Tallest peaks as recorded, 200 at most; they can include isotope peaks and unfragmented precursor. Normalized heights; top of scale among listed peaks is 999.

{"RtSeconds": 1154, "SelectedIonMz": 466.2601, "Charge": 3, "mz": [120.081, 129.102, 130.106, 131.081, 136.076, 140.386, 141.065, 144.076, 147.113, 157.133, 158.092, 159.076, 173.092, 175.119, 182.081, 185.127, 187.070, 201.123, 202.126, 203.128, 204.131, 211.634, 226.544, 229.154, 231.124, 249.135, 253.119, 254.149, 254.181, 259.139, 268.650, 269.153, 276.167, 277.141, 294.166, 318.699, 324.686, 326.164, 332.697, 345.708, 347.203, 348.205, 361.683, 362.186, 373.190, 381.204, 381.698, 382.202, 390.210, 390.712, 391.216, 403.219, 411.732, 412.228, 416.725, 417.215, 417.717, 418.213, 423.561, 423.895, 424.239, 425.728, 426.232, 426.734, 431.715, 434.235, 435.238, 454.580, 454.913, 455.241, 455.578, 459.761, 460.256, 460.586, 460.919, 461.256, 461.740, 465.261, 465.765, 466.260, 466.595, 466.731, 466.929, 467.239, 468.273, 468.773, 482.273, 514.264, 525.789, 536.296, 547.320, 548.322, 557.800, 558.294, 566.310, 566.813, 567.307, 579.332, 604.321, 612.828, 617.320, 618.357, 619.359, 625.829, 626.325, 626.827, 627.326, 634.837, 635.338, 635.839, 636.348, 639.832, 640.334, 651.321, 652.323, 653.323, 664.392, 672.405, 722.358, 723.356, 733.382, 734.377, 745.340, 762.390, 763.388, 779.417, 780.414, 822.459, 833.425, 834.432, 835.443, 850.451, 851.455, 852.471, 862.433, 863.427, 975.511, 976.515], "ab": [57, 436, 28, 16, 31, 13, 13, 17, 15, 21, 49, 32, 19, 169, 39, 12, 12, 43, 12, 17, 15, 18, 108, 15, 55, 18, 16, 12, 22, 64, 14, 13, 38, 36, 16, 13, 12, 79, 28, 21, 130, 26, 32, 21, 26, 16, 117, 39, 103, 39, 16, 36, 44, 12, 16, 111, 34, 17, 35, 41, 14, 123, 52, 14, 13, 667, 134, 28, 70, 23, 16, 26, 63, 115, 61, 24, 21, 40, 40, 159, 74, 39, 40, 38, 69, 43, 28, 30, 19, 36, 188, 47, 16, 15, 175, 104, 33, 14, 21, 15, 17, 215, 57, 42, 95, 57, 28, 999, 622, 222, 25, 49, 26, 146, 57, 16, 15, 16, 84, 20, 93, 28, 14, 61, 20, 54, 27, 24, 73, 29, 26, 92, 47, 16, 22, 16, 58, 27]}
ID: KHRIEDALSATR, probability 0.99
PTMs: none | Chemical formula: C58H101N21O19 | Error: +0.2 ppm | Intensity explained: 72% | Backbone bonds with an ion: 11 of 11 | Protein: Chaperonin GroEL (groEL, H9U9J6) | Organism: Fervidobacterium pennivorans | Order taken from the database: none
Ion assignments:
175.119: y1
276.167: y2
347.203: y3
434.235: y4
547.320: y5
618.357: y6
733.382: y7
862.433: y8
431.715: y8(2+)
975.511: y9
566.310: y10(2+)
634.837: y11(2+)
423.561: y11(3+)
211.634: b3(2+)
664.392: b5
332.697: b5(2+)
779.417: b6
390.210: b6(2+)
850.451: b7
425.728: b7(2+)
482.273: b8(2+)
525.789: b9(2+)
158.092: y1-NH3
259.139: y2-NH3
557.800: y10-NH3(2+)
625.829: y11-H2O(2+)
626.325: y11-NH3(2+)
249.135: b2-NH3
762.390: b6-NH3
381.204: b6-H2O(2+)
381.698: b6-NH3(2+)
833.425: b7-NH3
416.725: b7-H2O(2+)
822.459: a7
460.256: precursor-H2O(3+)
460.586: precursor-NH3(3+)
466.260: precursor(3+)
131.081: int. SA-CO
141.065: int. SA-H2O
157.133: int. AL-CO
159.076: int. SA
173.092: int. AT
185.127: int. AL
187.070: int. DA
201.123: int. LS
294.166: int. HR
514.264: int. RIED
536.296: int. HRIE
202.126: int. LS isotope
348.205: y3 isotope
382.202: b6-NH3(2+) isotope
390.712: b6(2+) isotope
391.216: b6(2+) 2nd isotope
423.895: y11(3+) isotope
426.232: b7(2+) isotope
426.734: b7(2+) 2nd isotope
435.238: y4 isotope
460.919: precursor-NH3(3+) isotope
461.256: precursor-NH3(3+) 2nd isotope
466.595: precursor(3+) isotope
466.929: precursor(3+) 2nd isotope
548.322: y5 isotope
566.813: y10(2+) isotope
619.359: y6 isotope
626.827: y11-NH3(2+) isotope
627.326: y11-NH3(2+) 2nd isotope
635.338: y11(2+) isotope
635.839: y11(2+) 2nd isotope
763.388: b6-NH3 isotope
780.414: b6 isotope
834.432: b7-NH3 isotope
835.443: b7-NH3 2nd isotope
851.455: b7 isotope
976.515: y9 isotope

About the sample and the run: Sample origin: Fervidobacterium pennivorans DSM 9078. Conditions of this sample: strain: DSM 9078; genome: CP003260. The protein sample was treated with trypsin for digestion. Analysis was carried out on Orbitrap Exploris 480.